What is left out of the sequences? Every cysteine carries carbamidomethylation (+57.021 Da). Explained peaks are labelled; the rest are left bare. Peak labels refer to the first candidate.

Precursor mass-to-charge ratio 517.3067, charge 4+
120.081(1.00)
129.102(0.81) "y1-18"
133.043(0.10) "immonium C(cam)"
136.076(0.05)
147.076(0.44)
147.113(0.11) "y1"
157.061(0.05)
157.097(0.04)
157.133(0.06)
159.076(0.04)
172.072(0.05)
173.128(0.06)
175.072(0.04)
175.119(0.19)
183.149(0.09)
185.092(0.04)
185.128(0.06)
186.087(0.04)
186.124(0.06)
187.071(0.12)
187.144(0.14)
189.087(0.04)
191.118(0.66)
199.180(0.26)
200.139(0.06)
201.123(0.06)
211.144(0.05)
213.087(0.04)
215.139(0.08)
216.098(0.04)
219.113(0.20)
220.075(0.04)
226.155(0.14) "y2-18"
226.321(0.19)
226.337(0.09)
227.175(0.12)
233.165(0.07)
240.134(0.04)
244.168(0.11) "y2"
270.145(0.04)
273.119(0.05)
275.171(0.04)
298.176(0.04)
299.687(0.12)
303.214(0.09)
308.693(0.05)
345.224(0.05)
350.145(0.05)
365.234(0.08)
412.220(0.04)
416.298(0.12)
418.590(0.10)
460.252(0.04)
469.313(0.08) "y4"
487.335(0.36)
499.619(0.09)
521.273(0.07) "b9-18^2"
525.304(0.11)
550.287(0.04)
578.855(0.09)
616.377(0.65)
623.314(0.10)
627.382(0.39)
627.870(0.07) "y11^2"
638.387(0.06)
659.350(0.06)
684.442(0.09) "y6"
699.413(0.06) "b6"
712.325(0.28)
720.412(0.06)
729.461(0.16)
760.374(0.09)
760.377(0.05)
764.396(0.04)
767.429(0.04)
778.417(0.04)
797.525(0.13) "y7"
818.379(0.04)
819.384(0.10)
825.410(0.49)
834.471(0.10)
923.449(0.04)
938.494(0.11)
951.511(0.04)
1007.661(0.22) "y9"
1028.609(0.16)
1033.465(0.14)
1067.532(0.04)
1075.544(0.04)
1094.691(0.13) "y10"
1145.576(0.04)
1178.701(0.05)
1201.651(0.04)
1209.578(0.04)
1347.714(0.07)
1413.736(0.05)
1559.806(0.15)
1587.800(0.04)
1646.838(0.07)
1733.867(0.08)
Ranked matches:
1. IKELTNICSPIISKPKPK | 90%
Modifications: only the fixed ones
Formula: C93H164N24O26S
Monoisotopic mass: 2065.1969 Da
Precursor error: +0.4 ppm
Intensity explained: 17%
Cleavages seen: 9 of 17
Protein: Heat shock 70 kDa protein 4 (Hspa4, O88600)
Position in protein: 772-789
Organism: Rattus norvegicus

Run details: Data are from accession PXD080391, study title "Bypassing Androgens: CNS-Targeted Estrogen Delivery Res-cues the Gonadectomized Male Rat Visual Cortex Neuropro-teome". The analysed material came from Rattus norvegicus. The sample: strain: Brown Norway; material: visual cortex; treatment: orchiectomy. Proteins were proteolysed with trypsin. Instrument of acquisition: Orbitrap Exploris 480.